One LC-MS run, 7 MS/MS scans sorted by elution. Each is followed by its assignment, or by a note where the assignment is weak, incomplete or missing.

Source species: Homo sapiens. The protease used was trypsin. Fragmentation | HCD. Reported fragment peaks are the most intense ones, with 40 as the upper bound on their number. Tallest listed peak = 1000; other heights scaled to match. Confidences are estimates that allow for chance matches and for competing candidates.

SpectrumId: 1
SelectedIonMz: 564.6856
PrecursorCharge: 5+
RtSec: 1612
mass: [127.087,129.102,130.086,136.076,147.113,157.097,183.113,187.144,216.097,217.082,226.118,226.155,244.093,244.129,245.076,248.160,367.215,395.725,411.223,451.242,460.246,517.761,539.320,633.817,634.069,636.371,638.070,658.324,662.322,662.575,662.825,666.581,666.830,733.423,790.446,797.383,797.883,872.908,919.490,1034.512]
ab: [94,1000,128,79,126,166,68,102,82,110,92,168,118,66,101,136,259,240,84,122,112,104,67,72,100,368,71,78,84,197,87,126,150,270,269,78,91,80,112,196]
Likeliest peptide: (+43.01)-LNEDKPKETKSEETLDEGPPKYTK
Reliability: 90%
Precursor mass error: +1.5 ppm
Observed mass: 2818.392 Da
Stretches of unproven order: N2-K10, S11-L15
Peak annotations: 147.113 [y_1+] | 248.160 [y_2+] | 411.223 [y_3+] | 539.320 [y_4+] | 636.371 [y_5+] | 733.423 [y_6+] | 367.215 [y_6++] | 790.446 [y_7+] | 395.725 [y_7++] | 919.490 [y_8+] | 460.246 [y_8++] | 1034.512 [y_9+] | 517.761 [y_9++] | 797.383 [y_14++] | 157.097 [b_1+] | 130.086 [y_1-NH3+] | 451.242 [y_8-H2O++] | 129.102 [a_1+] | 216.097 [internal-NE-CO] | 217.082 [internal-SE] | 226.155 [internal-KP] | 244.093 [internal-NE] | 244.129 [internal-DK] | 245.076 [internal-ED] | 136.076 [immonium Y] | 797.883 [y_14++ isotope]

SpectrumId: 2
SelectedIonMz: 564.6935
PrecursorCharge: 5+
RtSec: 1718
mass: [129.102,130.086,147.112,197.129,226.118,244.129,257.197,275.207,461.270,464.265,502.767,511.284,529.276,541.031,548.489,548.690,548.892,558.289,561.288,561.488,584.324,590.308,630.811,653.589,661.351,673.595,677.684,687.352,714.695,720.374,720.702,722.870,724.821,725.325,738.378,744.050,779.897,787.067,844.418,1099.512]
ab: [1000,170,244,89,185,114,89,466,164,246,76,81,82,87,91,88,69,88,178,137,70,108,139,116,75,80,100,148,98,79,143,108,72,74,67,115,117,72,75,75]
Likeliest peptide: KMQM(+15.99)LKLDKENALDRAEQAEADKK
Reliability: 45%
Lower-ranked matches: KM(+15.99)QMLKLDKENALDRAEQAEADKK, probability 25%; KM(+15.99)QMLKLDKENAIDRAEQAEADKK, probability 25%
Observed mass: 2818.431 Da
Peak annotations for the first candidate: 147.112 [y_1+] | 275.207 [y_2+] | 461.270 [y_4+] | 590.308 [y_5+] | 661.351 [y_6+] | 630.811 [y_11++] | 687.352 [y_12++] | 722.870 [y_13++] | 779.897 [y_14++] | 844.418 [y_15++] | 502.767 [b_8++] | 677.684 [b_17+++] | 720.374 [b_18+++] | 744.050 [b_19+++] | 787.067 [b_20+++] | 129.102 [y_1-H2O+] | 130.086 [y_1-NH3+] | 257.197 [y_2-H2O+] | 584.324 [b_5-CH4SO+] | 561.288 [precursor-NH3^5] | 244.129 [internal-DK] | 561.488 [precursor-NH3^5 isotope] | 720.702 [b_18+++ isotope]

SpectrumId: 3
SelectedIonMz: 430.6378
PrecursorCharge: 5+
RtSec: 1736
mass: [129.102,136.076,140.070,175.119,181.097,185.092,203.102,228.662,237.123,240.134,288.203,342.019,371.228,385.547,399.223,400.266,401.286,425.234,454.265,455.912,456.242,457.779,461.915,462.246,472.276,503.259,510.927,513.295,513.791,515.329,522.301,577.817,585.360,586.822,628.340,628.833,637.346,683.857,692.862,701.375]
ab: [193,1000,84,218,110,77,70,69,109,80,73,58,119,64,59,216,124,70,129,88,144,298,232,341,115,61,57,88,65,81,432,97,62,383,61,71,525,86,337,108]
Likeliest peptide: IKELTYQTEEDRKNLLR
Reliability: 98%
Precursor mass error: -0.6 ppm
Observed mass: 2148.153 Da
Stretches of unproven order: I1-E3, L4-T5, R12-K13
Peak annotations: 175.119 [y_1+] | 288.203 [y_2+] | 401.286 [y_3+] | 515.329 [y_4+] | 400.266 [y_6++] | 457.779 [y_7++] | 522.301 [y_8++] | 586.822 [y_9++] | 637.346 [y_10++] | 425.234 [y_10+++] | 701.375 [y_11++] | 371.228 [b_3+] | 585.360 [b_5+] | 513.295 [y_8-H2O++] | 513.791 [y_8-NH3++] | 577.817 [y_9-H2O++] | 628.340 [y_10-H2O++] | 628.833 [y_10-NH3++] | 692.862 [y_11-NH3++] | 472.276 [internal-KELT] | 136.076 [immonium Y]

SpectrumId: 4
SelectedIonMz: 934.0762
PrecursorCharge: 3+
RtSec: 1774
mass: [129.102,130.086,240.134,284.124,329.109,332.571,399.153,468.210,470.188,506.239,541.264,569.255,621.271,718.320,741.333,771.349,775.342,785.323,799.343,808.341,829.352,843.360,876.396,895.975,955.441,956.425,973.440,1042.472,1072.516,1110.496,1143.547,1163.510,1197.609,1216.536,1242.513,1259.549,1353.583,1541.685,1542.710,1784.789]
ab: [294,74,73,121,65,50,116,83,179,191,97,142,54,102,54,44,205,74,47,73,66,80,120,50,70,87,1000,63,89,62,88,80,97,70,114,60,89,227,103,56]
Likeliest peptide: (+43.01)-SSEKNEDFAAHPGEDAVPTGPDC(+57.02)QAK
Reliability: 90%
Precursor mass error: +0.9 ppm
Observed mass: 2799.207 Da
Stretches of unproven order: S1-K4, N5-H11, P12-D15, C23-K26
Peak annotations: 506.239 [y_4+] | 621.271 [y_5+] | 718.320 [y_6+] | 775.342 [y_7+] | 876.396 [y_8+] | 973.440 [y_9+] | 1072.516 [y_10+] | 1143.547 [y_11+] | 1541.685 [y_15+] | 771.349 [y_15++] | 1163.510 [y_22++] | 1259.549 [b_11+] | 829.352 [b_15++] | 129.102 [y_1-H2O+] | 130.086 [y_1-NH3+] | 955.441 [y_9-H2O+] | 956.425 [y_9-NH3+] | 329.109 [b_3-H2O+] | 1242.513 [b_11-NH3+] | 284.124 [internal-PGE] | 399.153 [internal-PGED] | 468.210 [internal-PTGPD] | 470.188 [internal-PGEDA] | 569.255 [internal-PGEDAV]

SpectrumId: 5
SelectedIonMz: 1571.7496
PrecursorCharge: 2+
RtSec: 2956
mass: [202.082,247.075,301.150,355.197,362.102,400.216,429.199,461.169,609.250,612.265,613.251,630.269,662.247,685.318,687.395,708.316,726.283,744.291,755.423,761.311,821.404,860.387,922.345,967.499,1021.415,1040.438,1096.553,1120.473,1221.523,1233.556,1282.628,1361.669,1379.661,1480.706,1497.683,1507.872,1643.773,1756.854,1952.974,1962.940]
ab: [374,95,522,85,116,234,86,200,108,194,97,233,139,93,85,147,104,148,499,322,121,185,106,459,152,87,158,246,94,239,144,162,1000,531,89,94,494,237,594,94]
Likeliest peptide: SNVVDDMVQSNPVLYTPGEEPDHC(+57.02)VVIK with an M+1 precursor
Reliability: 90%
Observed mass: 3141.485 Da (M+1 peak)
Stretches of unproven order: S1-N2, Q9-N11, P12-V13, P17-E19, P21-D22, H23-K28
Peak annotations: 755.423 [y_6+] | 967.499 [y_8+] | 1096.553 [y_9+] | 1379.661 [y_12+] | 1480.706 [y_13+] | 1643.773 [y_14+] | 1756.854 [y_15+] | 1952.974 [y_17+] | 202.082 [b_2+] | 301.150 [b_3+] | 400.216 [b_4+] | 630.269 [b_6+] | 761.311 [b_7+] | 860.387 [b_8+] | 612.265 [b_6-H2O+] | 613.251 [b_6-NH3+] | 744.291 [b_7-NH3+] | 247.075 [internal-DM] | 362.102 [internal-DDM] | 429.199 [internal-VVDD] | 461.169 [internal-VDDM] | 708.316 [internal-PDHC(+57.02)VV]

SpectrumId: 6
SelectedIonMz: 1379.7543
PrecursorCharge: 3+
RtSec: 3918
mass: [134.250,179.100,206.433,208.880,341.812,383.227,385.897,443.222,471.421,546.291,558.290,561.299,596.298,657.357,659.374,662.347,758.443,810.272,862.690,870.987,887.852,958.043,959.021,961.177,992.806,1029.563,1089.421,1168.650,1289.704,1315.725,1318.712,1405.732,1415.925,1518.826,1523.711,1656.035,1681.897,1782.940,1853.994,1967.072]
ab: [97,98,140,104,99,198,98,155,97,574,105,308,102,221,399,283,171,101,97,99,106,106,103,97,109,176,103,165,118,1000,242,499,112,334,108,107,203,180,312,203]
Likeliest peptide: AKNEPVDRPPVLLIANSQNILATYLSGAQVSTITPTSTR with an M+1 precursor
Reliability: 30%
Lower-ranked matches: AKN(+0.98)EPVDRPPVLLIANSQNILATYLSGAQVSTITPTSTR, probability 25%; AKNEPVDRPPVLLIANSQN(+0.98)ILATYLSGAQVSTITPTSTR, probability 10%; AKNEPVDRPPVLLIAN(+0.98)SQNILATYLSGAQVSTITPTSTR, probability 10%; another sequence or form, probability 25%
Observed mass: 4136.241 Da (M+1 peak)
Peak annotations for the first candidate: 561.299 [y_5+] | 662.347 [y_6+] | 1318.712 [y_13+] | 1405.732 [y_14+] | 1518.826 [y_15+] | 1681.897 [y_16+] | 1782.940 [y_17+] | 1853.994 [y_18+] | 1967.072 [y_19+] | 443.222 [b_4+] | 1168.650 [b_22-H2O++]

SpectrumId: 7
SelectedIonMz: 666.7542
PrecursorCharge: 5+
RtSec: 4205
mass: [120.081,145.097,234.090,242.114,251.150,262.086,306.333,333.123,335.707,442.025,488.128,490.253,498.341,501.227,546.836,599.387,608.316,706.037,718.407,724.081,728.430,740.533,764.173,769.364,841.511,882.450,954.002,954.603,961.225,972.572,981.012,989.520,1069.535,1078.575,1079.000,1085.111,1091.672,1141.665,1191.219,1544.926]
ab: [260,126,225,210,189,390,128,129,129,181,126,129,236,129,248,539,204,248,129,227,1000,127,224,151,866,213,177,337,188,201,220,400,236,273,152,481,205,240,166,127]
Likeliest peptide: TC(+57.02)AYTNHTVLPEALERWPVHLLETLLPR
Reliability: 90%
Precursor mass error: -1.3 ppm
Observed mass: 3328.735 Da
Stretches of unproven order: T1-C2, Y4-V9, P11-V19, L25-R28
Peak annotations: 498.341 [y_4+] | 599.387 [y_5+] | 728.430 [y_6+] | 841.511 [y_7+] | 954.603 [y_8+] | 1091.672 [y_9+] | 1085.111 [y_18++] | 1141.665 [y_19++] | 262.086 [b_2+] | 333.123 [b_3+] | 234.090 [a_2+] | 251.150 [internal-HL]